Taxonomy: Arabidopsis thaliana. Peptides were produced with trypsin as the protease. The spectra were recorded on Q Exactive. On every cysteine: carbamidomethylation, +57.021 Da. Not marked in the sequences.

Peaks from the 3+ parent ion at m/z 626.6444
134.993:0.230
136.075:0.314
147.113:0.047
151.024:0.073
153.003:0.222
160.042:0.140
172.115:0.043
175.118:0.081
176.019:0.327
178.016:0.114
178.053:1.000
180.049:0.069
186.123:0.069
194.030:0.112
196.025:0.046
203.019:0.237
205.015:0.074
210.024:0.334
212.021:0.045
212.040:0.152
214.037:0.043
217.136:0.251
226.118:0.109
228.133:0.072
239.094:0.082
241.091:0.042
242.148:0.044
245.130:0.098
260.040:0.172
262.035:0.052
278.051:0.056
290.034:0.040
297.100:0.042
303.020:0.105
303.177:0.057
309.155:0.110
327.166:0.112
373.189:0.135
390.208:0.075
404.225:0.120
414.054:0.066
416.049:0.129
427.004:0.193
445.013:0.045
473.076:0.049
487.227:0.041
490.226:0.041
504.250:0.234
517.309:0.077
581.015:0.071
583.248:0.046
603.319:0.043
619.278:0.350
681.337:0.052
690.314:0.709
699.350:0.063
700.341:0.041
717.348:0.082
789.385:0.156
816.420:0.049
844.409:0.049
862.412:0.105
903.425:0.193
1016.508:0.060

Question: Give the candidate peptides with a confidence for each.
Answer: MIQPQTYLNVADNSGAR (prob. 0.99)

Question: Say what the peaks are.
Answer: 136.08 -> immonium Y, 175.12 -> y1, 217.14 -> a2, 245.13 -> b2, 303.18 -> y3, 309.16 -> internal PQT-H2O, 327.17 -> internal PQT, 373.19 -> b3, 390.21 -> y4, 487.23 -> y5-NH3, 490.23 -> internal PQTY, 504.25 -> y5, 619.28 -> y6, 681.34 -> b6-H2O, 690.31 -> y7, 699.35 -> b6, 789.39 -> y8, 862.41 -> b7, 903.43 -> y9, 1016.51 -> y10

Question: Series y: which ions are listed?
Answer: y1, y3, y4, y5, y6, y7, y8, y9 and y10.